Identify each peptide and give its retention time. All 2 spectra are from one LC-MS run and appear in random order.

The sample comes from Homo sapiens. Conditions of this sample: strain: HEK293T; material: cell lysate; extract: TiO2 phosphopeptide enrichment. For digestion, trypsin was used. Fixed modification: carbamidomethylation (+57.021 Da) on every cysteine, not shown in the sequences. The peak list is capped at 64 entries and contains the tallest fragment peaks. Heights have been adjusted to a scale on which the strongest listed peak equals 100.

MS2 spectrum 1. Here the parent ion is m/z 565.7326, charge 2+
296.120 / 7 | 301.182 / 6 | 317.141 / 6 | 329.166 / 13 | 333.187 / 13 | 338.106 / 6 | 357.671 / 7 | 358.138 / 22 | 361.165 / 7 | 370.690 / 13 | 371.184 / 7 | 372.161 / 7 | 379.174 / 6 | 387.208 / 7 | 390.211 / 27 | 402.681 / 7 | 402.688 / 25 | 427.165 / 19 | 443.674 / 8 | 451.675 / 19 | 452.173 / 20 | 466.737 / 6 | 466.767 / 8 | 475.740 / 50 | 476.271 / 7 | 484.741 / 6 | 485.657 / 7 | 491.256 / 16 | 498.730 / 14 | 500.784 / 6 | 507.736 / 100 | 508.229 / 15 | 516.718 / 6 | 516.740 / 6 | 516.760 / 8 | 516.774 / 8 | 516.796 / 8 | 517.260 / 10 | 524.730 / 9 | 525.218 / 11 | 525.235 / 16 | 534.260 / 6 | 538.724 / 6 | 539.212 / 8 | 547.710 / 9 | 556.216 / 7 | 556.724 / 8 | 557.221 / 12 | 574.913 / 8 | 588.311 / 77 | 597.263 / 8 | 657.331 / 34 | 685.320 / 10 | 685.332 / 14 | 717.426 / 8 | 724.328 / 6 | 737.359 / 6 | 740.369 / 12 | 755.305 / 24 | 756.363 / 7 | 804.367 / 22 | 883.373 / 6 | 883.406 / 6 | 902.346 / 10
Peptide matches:
1) EVM[Oxidation]S[Phospho]PTGSAR (0.99)
Assignments:
329.17  y7-98(2+)
333.19  y3
358.14  b3-18
390.21  y4
402.69  y8-98(2+)
451.68  y8(2+)
452.17  y8(2+) isotope
491.26  y5
516.74  precursor-98(2+)
556.72  precursor-18(2+)
557.22  precursor-17(2+)
588.31  y6
657.33  y7-98
755.31  y7
804.37  y8-98
902.35  y8
Retention time: 11.0 min

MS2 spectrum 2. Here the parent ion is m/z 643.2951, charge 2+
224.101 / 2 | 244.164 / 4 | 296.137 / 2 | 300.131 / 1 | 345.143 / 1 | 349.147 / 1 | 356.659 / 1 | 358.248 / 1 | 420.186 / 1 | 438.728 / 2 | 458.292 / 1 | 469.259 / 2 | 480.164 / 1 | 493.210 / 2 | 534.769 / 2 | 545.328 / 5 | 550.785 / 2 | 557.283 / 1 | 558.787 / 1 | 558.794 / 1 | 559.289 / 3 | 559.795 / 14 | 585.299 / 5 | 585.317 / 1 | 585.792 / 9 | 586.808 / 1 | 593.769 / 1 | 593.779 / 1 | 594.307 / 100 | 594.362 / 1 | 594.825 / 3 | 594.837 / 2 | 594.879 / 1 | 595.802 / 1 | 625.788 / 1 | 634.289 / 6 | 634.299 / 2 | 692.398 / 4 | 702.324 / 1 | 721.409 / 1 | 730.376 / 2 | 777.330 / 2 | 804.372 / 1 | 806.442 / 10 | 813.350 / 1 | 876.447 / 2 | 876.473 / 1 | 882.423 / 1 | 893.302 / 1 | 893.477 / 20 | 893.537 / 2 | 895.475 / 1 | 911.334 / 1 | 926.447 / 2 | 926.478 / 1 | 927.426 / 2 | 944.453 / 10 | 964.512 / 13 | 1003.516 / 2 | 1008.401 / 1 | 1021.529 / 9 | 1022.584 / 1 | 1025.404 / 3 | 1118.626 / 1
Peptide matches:
1) S[Phospho]PGASNFSTLPK (0.99)
Assignments:
224.10  b3-98
244.16  y2
349.15  internal SNF
420.19  internal ASNF
438.73  y8-17(2+)
458.29  y4
545.33  y5
550.79  y11-18(2+)
559.80  y11(2+)
594.31  precursor-98(2+)
634.29  precursor-18(2+)
692.40  y6
806.44  y7
876.45  y8-17
893.48  y8
911.33  b9-18
944.45  b10-98
964.51  y9
1003.52  y10-18
1021.53  y10
1025.40  b10-17
Retention time: 29.6 min